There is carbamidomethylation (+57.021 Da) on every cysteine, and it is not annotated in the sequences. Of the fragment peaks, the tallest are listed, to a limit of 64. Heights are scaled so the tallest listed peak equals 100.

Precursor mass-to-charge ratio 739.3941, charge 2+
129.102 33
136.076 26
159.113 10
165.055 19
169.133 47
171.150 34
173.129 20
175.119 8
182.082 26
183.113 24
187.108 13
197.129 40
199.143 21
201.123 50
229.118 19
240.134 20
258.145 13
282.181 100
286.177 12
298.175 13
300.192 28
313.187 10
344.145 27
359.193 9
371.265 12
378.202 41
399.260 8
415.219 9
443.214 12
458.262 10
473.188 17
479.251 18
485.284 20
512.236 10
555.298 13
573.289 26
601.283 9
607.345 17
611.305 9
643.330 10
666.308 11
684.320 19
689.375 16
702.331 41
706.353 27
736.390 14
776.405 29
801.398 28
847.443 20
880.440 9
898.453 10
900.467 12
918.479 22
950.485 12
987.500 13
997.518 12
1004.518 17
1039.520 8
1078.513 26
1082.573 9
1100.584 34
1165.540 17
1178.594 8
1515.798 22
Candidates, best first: {"ISVVEDVEKTPVY": "99%"}
Modifications: none
Molecular formula: C67H108N14O23
Error: +1.7 ppm
Share of listed intensity explained: 44%
Backbone bonds with an ion: 10 of 12
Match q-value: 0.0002
Order taken from the database: I1-S2, P11-V12
Ions assigned: y1 182.08, y3 378.20, y4 479.25, y5 607.35, y6 736.39, y8 950.49, y10 1178.59, b2 201.12, b3 300.19, b4 399.26, b6 643.33, b10 1100.58, b2-18 183.11, b3-18 282.18, b10-18 1082.57, a2 173.13, a4 371.27, internal SVV 286.18, internal TPV 298.18, internal VED 344.15, internal EKT 359.19, internal SVVE 415.22, internal VVED 443.21, internal VEKT 458.26, internal EDVE 473.19, immonium Y 136.08

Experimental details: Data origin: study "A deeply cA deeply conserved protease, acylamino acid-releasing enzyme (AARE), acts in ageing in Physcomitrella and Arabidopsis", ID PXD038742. The study examines the role of acylamino acid-releasing enzymes (AARE), proteases acting on oxidized proteins, in plant ageing in the moss Physcomitrella and in Arabidopsis. Proteomics here covers immunoprecipitations of Citrine-tagged PpAARE isoforms from Physcomitrella protonema to identify the tagged protein and its interaction partners, including other AARE isoforms. Sample details: organism: Physcomitrella patens. The proteins were cleaved with trypsin. Data acquired on Q Exactive.